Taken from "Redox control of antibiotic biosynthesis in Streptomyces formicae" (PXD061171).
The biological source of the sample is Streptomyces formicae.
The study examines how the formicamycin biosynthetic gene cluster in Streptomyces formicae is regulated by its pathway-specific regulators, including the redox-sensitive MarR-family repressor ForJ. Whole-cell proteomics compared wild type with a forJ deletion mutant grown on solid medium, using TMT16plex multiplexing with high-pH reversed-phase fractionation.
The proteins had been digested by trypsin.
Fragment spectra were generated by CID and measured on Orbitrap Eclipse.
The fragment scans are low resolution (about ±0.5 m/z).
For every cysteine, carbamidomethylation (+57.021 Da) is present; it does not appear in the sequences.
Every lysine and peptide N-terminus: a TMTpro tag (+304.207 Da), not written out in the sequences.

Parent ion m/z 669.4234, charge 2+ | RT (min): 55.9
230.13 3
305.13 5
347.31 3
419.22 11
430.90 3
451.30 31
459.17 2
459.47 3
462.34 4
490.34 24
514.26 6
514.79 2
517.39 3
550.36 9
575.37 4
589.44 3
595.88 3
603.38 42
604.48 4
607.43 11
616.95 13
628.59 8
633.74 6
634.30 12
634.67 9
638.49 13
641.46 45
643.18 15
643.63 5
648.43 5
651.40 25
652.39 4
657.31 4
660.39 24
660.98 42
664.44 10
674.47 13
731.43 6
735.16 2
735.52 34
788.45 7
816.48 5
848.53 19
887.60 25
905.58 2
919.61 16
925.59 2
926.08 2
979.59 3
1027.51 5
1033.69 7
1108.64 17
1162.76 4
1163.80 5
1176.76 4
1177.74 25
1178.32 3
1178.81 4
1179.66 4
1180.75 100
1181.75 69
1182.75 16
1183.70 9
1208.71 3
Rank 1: NALAGGVK
Confidence: 99%
Error: -0.1 ppm | Matched intensity: 36% | Backbone bonds with an ion: 7 of 7 | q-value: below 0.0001 | Neutral mass: 1336.832 Da | Order not shown by the fragments: none
Interpreted peaks:
603.38  b(3)
735.52  y(5)
451.30  y(1)
887.60  b(7)
490.34  b(2)
660.39  p-18(2+)
848.53  y(6)
919.61  y(7)
674.47  b(4)
419.22  b(1)
607.43  y(3)
664.44  y(4)
550.36  y(2)
788.45  b(6)
731.43  b(5)
462.34  a(2)
575.37  a(3)
657.31  b(4)-17
604.48  b(3) iso1
589.44  y(3)-18